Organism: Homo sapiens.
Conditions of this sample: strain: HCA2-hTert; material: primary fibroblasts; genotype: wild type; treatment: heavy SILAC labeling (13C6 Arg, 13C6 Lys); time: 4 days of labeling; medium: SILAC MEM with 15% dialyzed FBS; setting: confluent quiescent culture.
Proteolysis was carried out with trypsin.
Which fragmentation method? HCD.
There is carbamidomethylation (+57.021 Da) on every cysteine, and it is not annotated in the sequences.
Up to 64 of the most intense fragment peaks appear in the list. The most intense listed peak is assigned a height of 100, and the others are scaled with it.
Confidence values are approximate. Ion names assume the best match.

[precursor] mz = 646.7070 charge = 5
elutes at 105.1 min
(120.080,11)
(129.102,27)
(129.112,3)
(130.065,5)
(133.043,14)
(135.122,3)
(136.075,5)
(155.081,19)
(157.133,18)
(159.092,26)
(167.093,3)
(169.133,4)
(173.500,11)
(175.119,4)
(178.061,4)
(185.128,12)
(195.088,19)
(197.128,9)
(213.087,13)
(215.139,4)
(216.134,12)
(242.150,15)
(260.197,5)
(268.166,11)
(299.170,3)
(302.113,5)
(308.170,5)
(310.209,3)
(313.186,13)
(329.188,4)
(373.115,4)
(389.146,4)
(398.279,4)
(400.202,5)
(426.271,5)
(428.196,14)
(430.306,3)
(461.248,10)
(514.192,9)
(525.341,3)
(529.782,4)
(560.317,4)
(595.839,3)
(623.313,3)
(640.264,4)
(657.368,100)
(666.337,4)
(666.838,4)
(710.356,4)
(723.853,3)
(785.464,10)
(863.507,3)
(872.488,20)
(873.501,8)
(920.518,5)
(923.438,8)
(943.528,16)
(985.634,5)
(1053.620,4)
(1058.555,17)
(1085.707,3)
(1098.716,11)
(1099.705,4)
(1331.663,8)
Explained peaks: y1 at 175.119, y4 at 461.248, y5 at 560.317, y6 at 657.368, y6^2 at 329.188, y7 at 785.464, y8 at 872.488, y9 at 943.528, y10 at 1058.555, y10^2 at 529.782, y12 at 1331.663, y12^2 at 666.337, y13^2 at 723.853, b2 at 185.128, b3 at 242.150, b4 at 313.186, b5 at 426.271, b6 at 525.341, a2 at 157.133, a5 at 398.279, internal-PG at 155.081, internal-PV-CO at 169.133, internal-PV at 197.128, internal-PD at 213.087, internal-SK at 216.134, internal-PGL at 268.166, internal-DW at 302.113, internal-CPD at 373.115, internal-WDS at 389.146, internal-PGLC at 428.196, internal-PDWD at 514.192, immonium R at 129.112, immonium C(cam) at 133.043, immonium W at 159.092, y12^2 13C at 666.838
Candidate: ALGALVDSCAPGLCPDWDSWDASKPVTNAR - almost certain, 99%
Modifications: only the fixed ones; Elemental formula: C139H213N39O46S2; Bond coverage: 15 of 29; From protein: Filamin-A (FLNA, P21333); Residues: 197-226